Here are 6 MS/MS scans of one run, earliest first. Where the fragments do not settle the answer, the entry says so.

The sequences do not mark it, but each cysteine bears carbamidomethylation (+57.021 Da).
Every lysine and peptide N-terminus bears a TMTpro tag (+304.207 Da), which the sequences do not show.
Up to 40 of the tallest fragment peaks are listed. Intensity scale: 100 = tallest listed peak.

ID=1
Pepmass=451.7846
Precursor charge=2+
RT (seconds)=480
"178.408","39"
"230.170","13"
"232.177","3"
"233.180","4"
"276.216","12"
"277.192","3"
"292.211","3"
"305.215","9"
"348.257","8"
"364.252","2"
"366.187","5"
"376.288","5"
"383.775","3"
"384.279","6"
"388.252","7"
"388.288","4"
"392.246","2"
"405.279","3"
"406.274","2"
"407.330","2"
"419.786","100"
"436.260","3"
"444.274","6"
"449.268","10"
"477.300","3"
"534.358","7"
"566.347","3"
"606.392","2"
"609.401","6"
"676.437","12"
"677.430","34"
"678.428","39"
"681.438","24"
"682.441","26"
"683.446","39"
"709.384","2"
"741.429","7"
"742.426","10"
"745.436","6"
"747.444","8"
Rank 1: no reliable match

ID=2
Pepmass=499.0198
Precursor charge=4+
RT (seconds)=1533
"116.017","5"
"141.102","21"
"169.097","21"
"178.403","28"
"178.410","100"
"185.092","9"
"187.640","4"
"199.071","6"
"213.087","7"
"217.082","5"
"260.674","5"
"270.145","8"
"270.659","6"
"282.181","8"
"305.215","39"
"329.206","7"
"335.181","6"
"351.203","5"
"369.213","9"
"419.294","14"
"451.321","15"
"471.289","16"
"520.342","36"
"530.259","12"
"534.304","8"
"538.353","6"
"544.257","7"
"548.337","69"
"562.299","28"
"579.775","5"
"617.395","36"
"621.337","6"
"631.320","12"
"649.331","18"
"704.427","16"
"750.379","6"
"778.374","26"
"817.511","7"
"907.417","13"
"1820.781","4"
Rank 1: not identified

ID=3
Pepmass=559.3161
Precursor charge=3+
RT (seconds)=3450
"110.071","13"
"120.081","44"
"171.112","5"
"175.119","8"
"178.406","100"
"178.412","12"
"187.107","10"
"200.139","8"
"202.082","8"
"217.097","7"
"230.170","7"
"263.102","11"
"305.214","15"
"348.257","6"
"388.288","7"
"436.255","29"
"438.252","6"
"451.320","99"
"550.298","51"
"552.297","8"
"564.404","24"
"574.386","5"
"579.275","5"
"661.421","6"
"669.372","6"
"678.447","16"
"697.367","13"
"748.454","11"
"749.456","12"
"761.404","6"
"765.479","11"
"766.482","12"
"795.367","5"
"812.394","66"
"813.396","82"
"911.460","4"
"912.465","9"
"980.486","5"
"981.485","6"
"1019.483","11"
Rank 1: MNFDVSNLK [firm]
Mods: only the fixed ones; Chemical formula: C62[13C]14H124N14[15N]4O21S; Calculated mass: 1674.9260 Da; Precursor mass error: +0.3 ppm; Share of listed intensity explained: 56%; Protein: Ankyrin repeat domain-containing protein 26 (ANKRD26, Q9UPS8); Location: 1048-1056; Residues the ladder does not order: none
Fragment ions:
mz,ion
120.081,imm. F
187.107,internal-VS
202.082,internal-SN
263.102,internal-FD
305.214,intact tag
436.255,b_1
451.320,y_1
550.298,b_2
564.404,y_2
661.421,y_3-NH3
669.372,a_3
678.447,y_3
697.367,b_3
748.454,y_4-NH3
765.479,y_4
795.367,b_4-NH3
812.394,b_4
911.460,b_5
980.486,b_6-H2O

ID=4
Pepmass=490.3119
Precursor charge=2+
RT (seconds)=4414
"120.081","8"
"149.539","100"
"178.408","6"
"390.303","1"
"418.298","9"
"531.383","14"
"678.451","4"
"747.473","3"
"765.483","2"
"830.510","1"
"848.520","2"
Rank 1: no confident match

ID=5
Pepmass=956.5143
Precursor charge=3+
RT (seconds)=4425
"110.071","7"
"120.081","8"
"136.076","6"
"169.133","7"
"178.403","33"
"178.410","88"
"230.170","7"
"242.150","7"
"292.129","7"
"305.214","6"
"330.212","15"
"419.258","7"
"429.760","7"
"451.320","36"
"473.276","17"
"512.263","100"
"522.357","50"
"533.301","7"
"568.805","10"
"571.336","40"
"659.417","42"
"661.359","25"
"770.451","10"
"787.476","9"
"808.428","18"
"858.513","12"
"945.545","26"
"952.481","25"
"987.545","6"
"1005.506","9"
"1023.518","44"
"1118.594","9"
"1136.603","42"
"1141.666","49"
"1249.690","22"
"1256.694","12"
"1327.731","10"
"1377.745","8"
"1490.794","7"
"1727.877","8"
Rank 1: unassigned

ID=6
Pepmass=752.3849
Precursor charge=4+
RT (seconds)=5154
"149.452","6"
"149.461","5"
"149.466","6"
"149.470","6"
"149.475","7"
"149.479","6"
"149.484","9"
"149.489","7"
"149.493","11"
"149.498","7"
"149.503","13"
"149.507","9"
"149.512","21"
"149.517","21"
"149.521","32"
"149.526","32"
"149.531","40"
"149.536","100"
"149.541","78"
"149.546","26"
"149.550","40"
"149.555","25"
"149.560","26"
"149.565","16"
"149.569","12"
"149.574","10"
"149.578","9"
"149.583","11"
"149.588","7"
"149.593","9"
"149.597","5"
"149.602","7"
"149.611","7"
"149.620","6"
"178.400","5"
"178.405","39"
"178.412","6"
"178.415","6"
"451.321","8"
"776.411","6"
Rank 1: unknown

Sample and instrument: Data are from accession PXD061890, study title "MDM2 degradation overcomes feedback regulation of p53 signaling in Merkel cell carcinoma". Sample from Homo sapiens. Protein digestion was performed with trypsin. Measured on Orbitrap Fusion Lumos (HCD).